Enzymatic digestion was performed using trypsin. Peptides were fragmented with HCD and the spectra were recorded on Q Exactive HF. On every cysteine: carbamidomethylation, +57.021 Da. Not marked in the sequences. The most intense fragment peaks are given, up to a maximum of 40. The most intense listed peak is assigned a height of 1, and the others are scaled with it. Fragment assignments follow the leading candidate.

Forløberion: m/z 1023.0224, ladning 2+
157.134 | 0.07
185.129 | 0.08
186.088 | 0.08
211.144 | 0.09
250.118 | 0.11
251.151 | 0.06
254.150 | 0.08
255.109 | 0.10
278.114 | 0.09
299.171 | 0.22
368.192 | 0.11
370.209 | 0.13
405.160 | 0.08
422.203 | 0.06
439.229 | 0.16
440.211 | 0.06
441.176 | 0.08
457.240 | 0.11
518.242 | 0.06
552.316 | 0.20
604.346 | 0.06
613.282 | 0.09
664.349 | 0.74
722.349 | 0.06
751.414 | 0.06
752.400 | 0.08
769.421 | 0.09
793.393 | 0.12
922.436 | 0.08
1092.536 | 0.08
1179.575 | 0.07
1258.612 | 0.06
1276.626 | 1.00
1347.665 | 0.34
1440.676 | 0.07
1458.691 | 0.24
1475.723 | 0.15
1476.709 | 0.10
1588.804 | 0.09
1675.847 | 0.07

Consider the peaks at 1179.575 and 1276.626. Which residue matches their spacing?
Delta = 97.051; match: proline (P) (residue mass 97.053).

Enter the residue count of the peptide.
19 residues.

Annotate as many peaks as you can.
664.349	y5+
793.393	y6+ +E
922.436	y7+ +E
1092.536	y9+ +GL
1179.575	y10+ +S
1276.626	y11+ +P
1347.665	y12+ +A
1475.723	y13+ +Q
1588.804	y14+ +I
1675.847	y15+ +S
185.129	b2+ +AL
299.171	b3+ +N
370.209	b4+ +A
457.240	b5+ +S
769.421	b8+ +IQA
1258.612	y11-H2O+
1458.691	y13-NH3+
439.229	b5-H2O+
440.211	b5-NH3+
552.316	b6-H2O+
751.414	b8-H2O+
752.400	b8-NH3+
157.134	a2+
186.088	int NA
405.160	int PCF
518.242	int PCFL
613.282	int PSGLEE

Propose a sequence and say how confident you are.
ALNASIQAPSGLEEPCFLK
P(correct): 0.99